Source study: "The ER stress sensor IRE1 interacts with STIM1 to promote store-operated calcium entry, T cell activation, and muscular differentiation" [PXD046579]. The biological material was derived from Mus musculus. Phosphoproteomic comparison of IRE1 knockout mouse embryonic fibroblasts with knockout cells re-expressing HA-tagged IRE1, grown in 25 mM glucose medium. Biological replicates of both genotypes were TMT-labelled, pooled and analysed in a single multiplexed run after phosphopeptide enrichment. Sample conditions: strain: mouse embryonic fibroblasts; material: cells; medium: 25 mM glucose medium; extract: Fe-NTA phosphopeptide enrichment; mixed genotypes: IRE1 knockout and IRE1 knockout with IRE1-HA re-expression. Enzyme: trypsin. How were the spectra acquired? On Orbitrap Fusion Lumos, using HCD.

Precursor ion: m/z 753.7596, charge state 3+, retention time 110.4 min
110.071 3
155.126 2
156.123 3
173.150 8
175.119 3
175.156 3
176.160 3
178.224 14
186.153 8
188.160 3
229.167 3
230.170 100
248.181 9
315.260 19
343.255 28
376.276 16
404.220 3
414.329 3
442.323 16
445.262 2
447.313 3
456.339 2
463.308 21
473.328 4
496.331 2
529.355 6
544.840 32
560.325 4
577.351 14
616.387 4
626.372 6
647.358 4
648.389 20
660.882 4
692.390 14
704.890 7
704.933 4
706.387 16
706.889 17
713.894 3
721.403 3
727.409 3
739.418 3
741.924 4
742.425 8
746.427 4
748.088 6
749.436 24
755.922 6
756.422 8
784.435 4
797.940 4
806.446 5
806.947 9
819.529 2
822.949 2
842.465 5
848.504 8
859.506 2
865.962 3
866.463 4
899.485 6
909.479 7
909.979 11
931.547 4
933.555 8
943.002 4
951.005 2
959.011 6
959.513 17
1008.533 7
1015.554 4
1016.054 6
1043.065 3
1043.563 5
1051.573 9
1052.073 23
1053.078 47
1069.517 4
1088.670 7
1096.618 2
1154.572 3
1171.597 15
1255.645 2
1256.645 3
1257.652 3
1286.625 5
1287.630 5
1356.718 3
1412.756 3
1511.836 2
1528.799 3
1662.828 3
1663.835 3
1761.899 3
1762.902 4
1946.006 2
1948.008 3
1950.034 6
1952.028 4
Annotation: 376.276 = y1; 463.308 = y2; 577.351 = y3; 648.389 = y4; 749.436 = y5; 848.504 = y6; 1008.533 = y7; 1171.597 = y8; 1286.625 = y9; 865.962 = y11(2+); 909.479 = y12(2+); 959.011 = y13(2+); 343.255 = b1; 442.323 = b2; 529.355 = b3; 616.387 = b4; 1088.670 = b6; 544.840 = b6(2+); 626.372 = b7(2+); 706.387 = b8(2+); 755.922 = b9(2+); 806.446 = b10(2+); 560.325 = y3-NH3; 1154.572 = y8-NH3; 315.260 = a1; 414.329 = a2; 748.088 = precursor-NH3(3+); 647.358 = SSK[+229.1629]D internal; 230.170 = cleaved tag; 706.889 = b8(2+) iso1; 756.422 = b9(2+) iso1; 806.947 = b10(2+) iso1; 866.463 = y11(2+) iso1; 909.979 = y12(2+) iso1; 1287.630 = y9 iso1
ID: [+229.1629]-IVSSK[+229.1629]DYC[+57.0215]VTANSK[+229.1629] [0.99]
PTMs: a TMT 6/10/11-plex tag on the N-terminus, a TMT 6/10/11-plex tag on K5, carbamidomethylation on C8 and a TMT 6/10/11-plex tag on K14
Formula: C90[13C]12H170N21[15N]3O30S
Calculated monoisotopic mass: 2258.2549 Da
Bond coverage: 13 of 13
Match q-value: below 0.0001
Protein: L-lactate dehydrogenase A chain (Ldha, P06151)
Residues: 77-90
Taxon: Mus musculus
Neutral mass: 2258.257 Da
Order not shown by the fragments: none